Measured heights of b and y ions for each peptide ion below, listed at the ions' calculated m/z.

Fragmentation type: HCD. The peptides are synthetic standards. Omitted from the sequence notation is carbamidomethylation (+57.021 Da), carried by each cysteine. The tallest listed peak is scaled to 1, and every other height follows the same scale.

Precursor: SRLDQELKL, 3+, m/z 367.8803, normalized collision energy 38
```text
'132.10': 0.155 y1
'187.14': 0.017 y3^2+
'236.63': 0.034 b4^2+
'244.14': 1.000 b2
'260.20': 0.689 y2
'357.22': 0.241 b3
'373.28': 0.138 y3
'472.25': 1.000 b4
'600.31': 0.121 b5
'729.35': 0.052 b6
```

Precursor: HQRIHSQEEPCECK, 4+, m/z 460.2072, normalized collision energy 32
```text
'147.11': 0.090 y1
'253.81': 0.030 b6^3+
'266.12': 0.060 b2
'296.49': 0.110 b7^3+
'307.14': 0.410 y2
'336.69': 0.320 b5^2+
'339.51': 0.140 b8^3+
'347.14': 0.640 y5^2+
'380.20': 0.220 b6^2+
'382.52': 0.030 b9^3+
'422.23': 0.070 b3
'436.19': 0.200 y3
'444.23': 0.720 b7^2+
'508.75': 1.000 b8^2+
'535.31': 0.070 b4
'573.28': 0.430 b9^2+
'596.22': 0.510 y4
'621.80': 0.030 b10^2+
'672.37': 0.140 b5
'693.27': 0.850 y5
'759.40': 0.040 b6
```

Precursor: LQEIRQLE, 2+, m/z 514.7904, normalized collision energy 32
```text
'148.06': 0.080 y1
'242.15': 0.230 b2
'261.14': 0.030 y2
'371.19': 0.070 b3
'384.72': 0.050 b6^2+
'458.25': 0.030 y7^2+
'545.30': 0.120 y4
'640.38': 0.070 b5
'658.39': 0.280 y5
'768.44': 0.110 b6
'787.43': 1.000 y6
'881.52': 0.030 b7
'915.49': 0.180 y7
```

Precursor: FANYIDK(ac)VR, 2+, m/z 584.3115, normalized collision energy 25
```text
'175.12': 0.110 y1
'219.11': 0.400 b2
'274.19': 0.070 y2
'333.16': 0.330 b3
'418.24': 0.040 y6^2+
'444.29': 0.140 y3
'475.26': 0.290 y7^2+
'496.22': 0.210 b4
'510.78': 0.060 y8^2+
'559.32': 0.730 y4
'609.30': 0.070 b5
'672.40': 1.000 y5
'724.33': 0.030 b6
'835.47': 0.450 y6
'894.44': 0.020 b7
'949.51': 0.770 y7
'993.50': 0.020 b8
'1020.55': 0.160 y8
```

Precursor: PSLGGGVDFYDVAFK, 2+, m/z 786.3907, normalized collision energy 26
```text
'147.11': 0.143 y1
'185.09': 0.500 b2
'294.18': 0.286 y2
'298.18': 0.214 b3
'355.20': 0.143 b4
'365.22': 0.286 y3
'464.29': 0.286 y4
'568.31': 0.286 b7
'579.31': 0.143 y5
'683.34': 0.214 b8
'694.35': 0.286 y13^2+
'737.86': 0.143 y14^2+
'742.38': 0.214 y6
'889.45': 0.286 y7
'1004.47': 0.643 y8
'1103.54': 0.143 y9
'1108.49': 0.286 b11
'1160.56': 0.214 y10
'1217.58': 0.428 y11
'1274.61': 1.000 y12
'1278.60': 0.071 b13
'1387.69': 0.357 y13
'1474.72': 0.214 y14
```

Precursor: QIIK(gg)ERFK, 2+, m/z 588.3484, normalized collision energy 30
```text
'147.11': 0.160 y1
'242.15': 0.280 b2
'294.18': 0.070 y2
'355.23': 0.040 b3
'411.24': 0.130 y5^2+
'450.28': 0.150 y3
'467.78': 0.390 y6^2+
'515.30': 0.390 b7^2+
'524.32': 0.170 y7^2+
'821.46': 0.510 y5
'934.55': 1.000 y6
'1029.58': 0.050 b7
'1047.63': 0.090 y7
```

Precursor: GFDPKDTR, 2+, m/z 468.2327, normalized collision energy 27
```text
'175.12': 0.020 y1
'205.10': 0.150 b2
'276.17': 0.740 y2
'308.67': 1.000 y5^2+
'320.12': 0.120 b3
'366.19': 0.130 y6^2+
'391.19': 0.060 y3
'439.72': 0.040 y7^2+
'519.29': 0.050 y4
'616.34': 0.480 y5
'660.30': 0.390 b6
'731.37': 0.130 y6
```